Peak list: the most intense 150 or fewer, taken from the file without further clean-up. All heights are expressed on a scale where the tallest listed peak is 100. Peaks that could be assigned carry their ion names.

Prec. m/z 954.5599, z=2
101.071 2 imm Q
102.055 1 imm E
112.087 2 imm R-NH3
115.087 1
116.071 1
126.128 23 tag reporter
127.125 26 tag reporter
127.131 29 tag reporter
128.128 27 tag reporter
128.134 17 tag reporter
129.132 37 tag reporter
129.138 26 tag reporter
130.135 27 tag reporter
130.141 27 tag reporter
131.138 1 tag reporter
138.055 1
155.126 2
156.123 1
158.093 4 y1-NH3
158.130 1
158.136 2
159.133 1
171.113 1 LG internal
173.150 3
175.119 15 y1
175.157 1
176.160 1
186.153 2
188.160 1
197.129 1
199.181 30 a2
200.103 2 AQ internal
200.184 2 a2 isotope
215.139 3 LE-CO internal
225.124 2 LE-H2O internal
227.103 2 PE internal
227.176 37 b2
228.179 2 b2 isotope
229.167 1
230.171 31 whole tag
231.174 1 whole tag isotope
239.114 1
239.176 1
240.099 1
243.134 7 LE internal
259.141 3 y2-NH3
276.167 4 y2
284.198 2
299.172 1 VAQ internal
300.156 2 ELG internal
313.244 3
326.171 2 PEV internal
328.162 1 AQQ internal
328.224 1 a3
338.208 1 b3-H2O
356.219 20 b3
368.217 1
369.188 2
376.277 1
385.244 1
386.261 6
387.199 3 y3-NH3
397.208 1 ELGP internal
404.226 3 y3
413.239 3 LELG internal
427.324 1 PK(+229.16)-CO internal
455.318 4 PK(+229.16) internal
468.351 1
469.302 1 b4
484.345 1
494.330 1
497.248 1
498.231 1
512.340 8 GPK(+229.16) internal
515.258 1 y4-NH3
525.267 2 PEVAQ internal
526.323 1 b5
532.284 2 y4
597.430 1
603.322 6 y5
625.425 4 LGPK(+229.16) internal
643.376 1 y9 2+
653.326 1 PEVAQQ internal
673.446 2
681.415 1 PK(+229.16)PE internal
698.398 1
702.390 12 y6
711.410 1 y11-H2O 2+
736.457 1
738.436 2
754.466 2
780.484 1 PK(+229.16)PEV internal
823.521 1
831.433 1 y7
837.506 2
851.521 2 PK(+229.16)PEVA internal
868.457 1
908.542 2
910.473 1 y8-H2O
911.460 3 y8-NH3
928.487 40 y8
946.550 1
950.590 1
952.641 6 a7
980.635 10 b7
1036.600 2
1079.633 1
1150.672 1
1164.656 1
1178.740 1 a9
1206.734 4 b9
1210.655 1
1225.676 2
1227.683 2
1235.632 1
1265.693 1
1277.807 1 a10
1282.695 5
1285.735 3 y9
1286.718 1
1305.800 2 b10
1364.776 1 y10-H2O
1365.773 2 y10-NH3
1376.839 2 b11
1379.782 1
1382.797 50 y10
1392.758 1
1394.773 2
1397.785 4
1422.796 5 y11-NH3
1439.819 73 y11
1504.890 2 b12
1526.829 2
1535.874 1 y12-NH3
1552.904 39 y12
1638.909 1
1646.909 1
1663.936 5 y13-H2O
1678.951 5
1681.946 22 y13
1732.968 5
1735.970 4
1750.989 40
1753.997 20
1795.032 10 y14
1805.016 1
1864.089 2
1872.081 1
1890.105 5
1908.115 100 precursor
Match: LLELGPK(+229.16)PEVAQQTR 99%
Elemental formula: C82[13C]4H147N22[15N]O25 | Theoretical neutral mass: 1907.1043 Da | Explained intensity: 83% | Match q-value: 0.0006 | Precursor neutral mass: 1907.105 Da | Order not fixed by the main ion series: none

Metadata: Biological source: Homo sapiens. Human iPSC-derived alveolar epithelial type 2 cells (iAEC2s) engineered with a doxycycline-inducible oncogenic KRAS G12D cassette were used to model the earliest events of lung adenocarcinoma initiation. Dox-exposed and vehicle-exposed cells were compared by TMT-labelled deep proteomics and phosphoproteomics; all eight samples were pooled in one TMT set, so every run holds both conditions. Sample details: strain: iPSC line with NKX2-1 GFP and SFTPC tdTomato reporters; material: iPSC-derived alveolar epithelial type 2 cells; genotype: doxycycline-inducible KRAS G12D in AAVS1; extract: whole proteome; tmt mix: doxycycline vs vehicle. enzyme=trypsin. What were the spectra measured on? Q Exactive HF-X. Multiply charged fragments may be listed at their singly charged m/z, since the data were charge-deconvoluted.